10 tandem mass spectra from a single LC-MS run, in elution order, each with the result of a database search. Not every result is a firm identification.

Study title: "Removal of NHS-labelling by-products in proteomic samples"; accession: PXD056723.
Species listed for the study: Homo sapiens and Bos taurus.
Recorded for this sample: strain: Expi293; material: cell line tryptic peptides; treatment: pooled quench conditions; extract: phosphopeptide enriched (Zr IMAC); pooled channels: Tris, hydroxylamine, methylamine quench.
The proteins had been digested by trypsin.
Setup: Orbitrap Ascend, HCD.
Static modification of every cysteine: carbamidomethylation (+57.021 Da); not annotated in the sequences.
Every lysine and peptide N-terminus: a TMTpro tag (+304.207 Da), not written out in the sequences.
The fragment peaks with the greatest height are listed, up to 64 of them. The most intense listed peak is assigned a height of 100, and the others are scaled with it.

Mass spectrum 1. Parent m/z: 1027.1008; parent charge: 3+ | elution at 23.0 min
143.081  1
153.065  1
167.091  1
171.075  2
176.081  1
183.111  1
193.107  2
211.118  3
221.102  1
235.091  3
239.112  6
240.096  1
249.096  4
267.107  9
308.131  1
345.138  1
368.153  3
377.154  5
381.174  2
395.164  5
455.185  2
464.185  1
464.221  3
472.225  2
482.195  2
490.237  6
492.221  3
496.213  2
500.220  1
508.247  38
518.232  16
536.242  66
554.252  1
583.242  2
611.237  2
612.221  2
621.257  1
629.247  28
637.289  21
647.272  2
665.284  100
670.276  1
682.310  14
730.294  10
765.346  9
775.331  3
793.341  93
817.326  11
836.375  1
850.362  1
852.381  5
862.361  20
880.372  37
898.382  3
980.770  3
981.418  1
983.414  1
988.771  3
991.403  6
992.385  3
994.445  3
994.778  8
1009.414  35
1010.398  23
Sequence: unassigned
Observed mass: 3078.281 Da

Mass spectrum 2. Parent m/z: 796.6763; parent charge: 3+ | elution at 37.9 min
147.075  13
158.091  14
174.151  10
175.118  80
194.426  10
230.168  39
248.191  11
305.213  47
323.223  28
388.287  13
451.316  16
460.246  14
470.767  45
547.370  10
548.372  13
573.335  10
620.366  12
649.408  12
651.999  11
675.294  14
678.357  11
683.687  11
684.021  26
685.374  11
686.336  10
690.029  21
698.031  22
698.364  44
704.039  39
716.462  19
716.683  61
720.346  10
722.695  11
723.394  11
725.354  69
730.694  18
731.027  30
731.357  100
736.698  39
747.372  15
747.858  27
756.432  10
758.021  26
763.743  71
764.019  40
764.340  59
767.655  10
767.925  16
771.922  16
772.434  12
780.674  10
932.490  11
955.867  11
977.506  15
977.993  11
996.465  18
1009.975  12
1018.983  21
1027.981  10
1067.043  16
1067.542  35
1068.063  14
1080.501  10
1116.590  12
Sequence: unidentified
Observed mass: 2387.007 Da

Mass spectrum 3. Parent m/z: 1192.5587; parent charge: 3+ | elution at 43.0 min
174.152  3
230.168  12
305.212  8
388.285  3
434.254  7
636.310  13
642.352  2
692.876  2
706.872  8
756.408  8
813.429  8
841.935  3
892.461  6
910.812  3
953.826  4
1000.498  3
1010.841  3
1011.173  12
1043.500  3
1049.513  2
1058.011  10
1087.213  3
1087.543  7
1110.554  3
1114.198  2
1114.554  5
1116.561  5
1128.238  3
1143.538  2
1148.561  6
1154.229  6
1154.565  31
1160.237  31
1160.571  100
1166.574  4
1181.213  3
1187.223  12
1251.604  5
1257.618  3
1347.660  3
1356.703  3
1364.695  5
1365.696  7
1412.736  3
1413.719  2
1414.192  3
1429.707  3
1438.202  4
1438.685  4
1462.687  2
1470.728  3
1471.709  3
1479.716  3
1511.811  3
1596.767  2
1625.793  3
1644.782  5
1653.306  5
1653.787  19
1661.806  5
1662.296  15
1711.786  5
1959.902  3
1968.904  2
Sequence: none found
Observed mass: 3574.654 Da

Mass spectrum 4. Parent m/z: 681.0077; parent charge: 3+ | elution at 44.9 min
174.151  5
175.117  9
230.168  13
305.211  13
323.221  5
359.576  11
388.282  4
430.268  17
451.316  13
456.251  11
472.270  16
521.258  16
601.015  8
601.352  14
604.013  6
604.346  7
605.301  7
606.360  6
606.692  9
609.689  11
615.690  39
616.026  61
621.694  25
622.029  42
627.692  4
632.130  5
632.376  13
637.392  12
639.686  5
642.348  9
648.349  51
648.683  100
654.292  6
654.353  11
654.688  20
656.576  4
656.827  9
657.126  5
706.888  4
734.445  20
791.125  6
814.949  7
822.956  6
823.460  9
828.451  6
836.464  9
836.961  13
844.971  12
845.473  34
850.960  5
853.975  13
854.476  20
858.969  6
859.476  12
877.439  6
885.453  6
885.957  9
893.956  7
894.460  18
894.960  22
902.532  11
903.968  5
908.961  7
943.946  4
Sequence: S[+79.9663]RSRTS[+79.9663]PAPWK - less likely; else SRS[+79.9663]RTS[+79.9663]PAPWK - less likely; else SRSRT[+79.9663]S[+79.9663]PAPWK - less likely; else S[+79.9663]RS[+79.9663]RTSPAPWK - less likely
These differ only in where the modification sits.
Observed mass: 2040.001 Da
Peak annotations (first sequence): {"305.211": "intact tag", "451.316": "y1", "521.258": "b6-H3PO4^2", "605.301": "b8-H3PO4^2", "637.392": "y2", "648.349": "precursor-H3PO4^3", "648.683": "precursor-H3PO4^3 isotope", "654.292": "b8^2", "734.445": "y3", "902.532": "y5"}

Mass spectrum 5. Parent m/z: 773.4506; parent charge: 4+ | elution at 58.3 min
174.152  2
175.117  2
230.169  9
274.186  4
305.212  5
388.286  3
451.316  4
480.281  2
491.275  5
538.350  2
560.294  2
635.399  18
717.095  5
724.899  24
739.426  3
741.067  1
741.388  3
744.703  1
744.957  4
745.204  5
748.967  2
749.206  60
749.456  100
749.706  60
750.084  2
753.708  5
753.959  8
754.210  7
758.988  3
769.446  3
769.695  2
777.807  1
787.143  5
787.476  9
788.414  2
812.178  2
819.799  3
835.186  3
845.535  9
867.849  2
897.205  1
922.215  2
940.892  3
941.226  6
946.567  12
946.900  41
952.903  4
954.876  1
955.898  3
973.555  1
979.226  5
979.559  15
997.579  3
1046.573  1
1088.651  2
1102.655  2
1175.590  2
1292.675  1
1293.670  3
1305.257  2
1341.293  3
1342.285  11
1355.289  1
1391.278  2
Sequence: not identified
Observed mass: 3089.773 Da

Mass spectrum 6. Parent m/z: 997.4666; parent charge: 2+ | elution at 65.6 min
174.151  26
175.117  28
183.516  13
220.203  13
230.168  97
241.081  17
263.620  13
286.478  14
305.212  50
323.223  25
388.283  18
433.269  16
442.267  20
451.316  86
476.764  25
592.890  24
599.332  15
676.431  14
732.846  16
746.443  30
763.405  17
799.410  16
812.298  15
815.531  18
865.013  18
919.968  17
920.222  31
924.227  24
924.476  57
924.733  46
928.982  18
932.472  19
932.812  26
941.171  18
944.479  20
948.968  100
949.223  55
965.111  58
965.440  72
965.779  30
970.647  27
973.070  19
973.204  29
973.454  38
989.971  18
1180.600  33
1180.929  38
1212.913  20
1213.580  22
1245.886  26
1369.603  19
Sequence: unassigned
Observed mass: 1992.919 Da

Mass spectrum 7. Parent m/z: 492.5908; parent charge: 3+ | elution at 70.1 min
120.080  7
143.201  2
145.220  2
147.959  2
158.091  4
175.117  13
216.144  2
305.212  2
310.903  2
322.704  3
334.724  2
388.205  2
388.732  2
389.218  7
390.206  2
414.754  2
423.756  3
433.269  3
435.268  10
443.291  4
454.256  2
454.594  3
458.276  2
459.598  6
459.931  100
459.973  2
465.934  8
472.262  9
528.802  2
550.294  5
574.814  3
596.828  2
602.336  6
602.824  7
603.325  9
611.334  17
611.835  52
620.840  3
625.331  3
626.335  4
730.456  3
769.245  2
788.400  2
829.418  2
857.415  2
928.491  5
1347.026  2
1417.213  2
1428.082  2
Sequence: QVS[+79.9663]ARDLFR - highly likely
Calculated monoisotopic mass: 1474.7618 Da; Protein: Epiplakin (EPPK1, P58107); Observed mass: 1474.751 Da; Order taken from the database: V2-S3, A4-R5, L7-F8
Peak annotations: {"120.080": "F immonium", "158.091": "y1-NH3", "175.117": "y1", "305.212": "intact tag", "389.218": "y6^2", "414.754": "b5-H3PO4^2", "433.269": "b1", "435.268": "y3", "459.931": "precursor-H3PO4^3", "472.262": "b6-H3PO4^2", "528.802": "b7-H3PO4^2", "550.294": "y4", "602.336": "b8-H3PO4^2"}

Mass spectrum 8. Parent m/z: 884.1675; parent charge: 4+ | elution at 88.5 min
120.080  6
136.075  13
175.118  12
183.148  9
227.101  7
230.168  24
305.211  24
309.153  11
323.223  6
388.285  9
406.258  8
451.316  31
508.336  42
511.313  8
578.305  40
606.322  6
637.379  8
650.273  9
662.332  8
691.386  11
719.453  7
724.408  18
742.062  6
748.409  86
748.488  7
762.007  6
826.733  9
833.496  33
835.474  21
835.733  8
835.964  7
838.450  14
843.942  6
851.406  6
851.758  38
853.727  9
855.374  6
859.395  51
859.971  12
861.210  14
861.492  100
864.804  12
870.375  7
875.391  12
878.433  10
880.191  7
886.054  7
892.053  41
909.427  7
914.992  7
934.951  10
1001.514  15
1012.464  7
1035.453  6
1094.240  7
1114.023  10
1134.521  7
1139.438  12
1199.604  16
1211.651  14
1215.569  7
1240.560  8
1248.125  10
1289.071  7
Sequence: no confident match
Observed mass: 3532.641 Da

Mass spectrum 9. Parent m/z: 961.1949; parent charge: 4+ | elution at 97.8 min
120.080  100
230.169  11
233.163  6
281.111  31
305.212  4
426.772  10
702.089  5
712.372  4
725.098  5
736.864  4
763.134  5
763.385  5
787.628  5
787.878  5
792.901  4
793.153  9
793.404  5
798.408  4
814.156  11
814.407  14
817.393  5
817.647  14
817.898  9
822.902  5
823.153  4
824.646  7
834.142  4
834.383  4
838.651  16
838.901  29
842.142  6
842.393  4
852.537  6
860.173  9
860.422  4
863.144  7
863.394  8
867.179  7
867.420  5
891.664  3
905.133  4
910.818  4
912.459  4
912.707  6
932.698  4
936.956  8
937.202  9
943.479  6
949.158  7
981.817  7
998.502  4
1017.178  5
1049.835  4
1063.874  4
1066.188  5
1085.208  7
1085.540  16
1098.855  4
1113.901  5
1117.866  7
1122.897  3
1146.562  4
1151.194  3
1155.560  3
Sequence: none found
Observed mass: 3840.750 Da

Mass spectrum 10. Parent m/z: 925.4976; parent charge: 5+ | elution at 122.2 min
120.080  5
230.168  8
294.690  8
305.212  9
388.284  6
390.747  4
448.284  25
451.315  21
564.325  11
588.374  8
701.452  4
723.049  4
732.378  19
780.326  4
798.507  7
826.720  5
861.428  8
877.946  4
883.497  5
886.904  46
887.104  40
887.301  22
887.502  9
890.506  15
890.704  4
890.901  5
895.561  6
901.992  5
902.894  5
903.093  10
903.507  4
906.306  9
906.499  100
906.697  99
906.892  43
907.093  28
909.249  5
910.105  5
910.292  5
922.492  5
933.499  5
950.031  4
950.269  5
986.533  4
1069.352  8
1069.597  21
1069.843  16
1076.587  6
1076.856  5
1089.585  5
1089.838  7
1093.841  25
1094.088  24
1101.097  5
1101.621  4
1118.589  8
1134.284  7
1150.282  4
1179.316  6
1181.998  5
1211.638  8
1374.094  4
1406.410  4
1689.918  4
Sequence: no confident match
Observed mass: 4622.452 Da